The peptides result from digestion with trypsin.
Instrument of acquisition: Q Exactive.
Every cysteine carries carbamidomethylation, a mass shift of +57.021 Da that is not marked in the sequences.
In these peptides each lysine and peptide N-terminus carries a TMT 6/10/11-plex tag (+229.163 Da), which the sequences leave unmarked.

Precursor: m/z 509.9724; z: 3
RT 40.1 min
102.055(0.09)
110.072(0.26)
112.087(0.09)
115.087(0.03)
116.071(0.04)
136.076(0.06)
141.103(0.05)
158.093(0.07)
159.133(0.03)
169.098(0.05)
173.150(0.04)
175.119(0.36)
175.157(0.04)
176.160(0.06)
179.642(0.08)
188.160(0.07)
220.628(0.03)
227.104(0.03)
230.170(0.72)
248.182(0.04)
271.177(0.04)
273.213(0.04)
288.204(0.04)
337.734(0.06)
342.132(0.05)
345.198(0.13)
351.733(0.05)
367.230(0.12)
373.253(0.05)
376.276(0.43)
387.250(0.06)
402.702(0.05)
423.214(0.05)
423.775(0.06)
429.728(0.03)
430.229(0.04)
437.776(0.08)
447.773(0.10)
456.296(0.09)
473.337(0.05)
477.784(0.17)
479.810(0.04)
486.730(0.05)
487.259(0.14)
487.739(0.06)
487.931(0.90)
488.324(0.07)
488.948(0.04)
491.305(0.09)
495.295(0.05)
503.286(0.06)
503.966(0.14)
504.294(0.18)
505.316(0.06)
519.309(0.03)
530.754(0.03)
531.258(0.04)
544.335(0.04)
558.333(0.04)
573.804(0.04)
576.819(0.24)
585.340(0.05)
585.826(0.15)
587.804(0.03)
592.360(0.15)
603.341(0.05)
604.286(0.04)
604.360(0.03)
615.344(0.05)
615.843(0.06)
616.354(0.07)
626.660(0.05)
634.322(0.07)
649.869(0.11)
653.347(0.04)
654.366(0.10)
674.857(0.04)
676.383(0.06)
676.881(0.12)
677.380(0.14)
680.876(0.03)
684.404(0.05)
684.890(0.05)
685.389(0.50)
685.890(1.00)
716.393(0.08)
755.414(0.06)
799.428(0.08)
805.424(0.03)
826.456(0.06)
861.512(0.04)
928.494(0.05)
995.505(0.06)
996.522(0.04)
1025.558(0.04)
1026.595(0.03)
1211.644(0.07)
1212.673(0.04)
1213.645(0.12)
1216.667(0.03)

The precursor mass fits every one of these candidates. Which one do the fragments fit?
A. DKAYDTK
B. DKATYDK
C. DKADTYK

The answer is B. Ion types: b and y; matched: 8 for A, 12 for B and 9 for C.

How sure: 99%
Peak identities: 230.170: tag ion, 376.276: y1, 576.819: b6++, 504.294: p-NH3+++, 592.360: y6++, 503.966: p-H2O+++, 345.198: b1, 654.366: y3, 491.305: y2, 437.776: b4++, 136.076: Y immonium, 826.456: y5, 755.414: y4, 387.250: b3++, 351.733: b2++, 519.309: b5++